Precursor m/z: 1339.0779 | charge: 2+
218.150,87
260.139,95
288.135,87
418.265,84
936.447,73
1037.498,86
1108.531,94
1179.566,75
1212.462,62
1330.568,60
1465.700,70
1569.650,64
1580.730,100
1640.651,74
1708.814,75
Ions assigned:
* 218.15 = y2
* 260.14 = a2
* 288.14 = b2
* 418.27 = y4
* 936.45 = y9
* 1037.50 = y10
* 1108.53 = y11
* 1179.57 = y12
* 1212.46 = b9
* 1330.57 = p-NH3²⁺
* 1465.70 = y15
* 1569.65 = b13
* 1580.73 = y16
* 1640.65 = b14
* 1708.81 = y17
Suggested sequence: TWQDC(cam)DYKDSAQAATGEC(cam)TATVAK
Assignment confidence: high
PTMs: carbamidomethylation on C5 and carbamidomethylation on C18
Formula: C110H169N31O43S2
Calculated mass: 2676.1432 Da
Share of listed intensity explained: 100%
Bond coverage: 10 of 23
Order not fixed by the main ion series: T1-W2, Q3-Y7, S10-Q12, G16-A20, T21-V22, A23-K24

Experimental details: Proteins were digested with trypsin. MS instrument: LTQ Orbitrap Elite.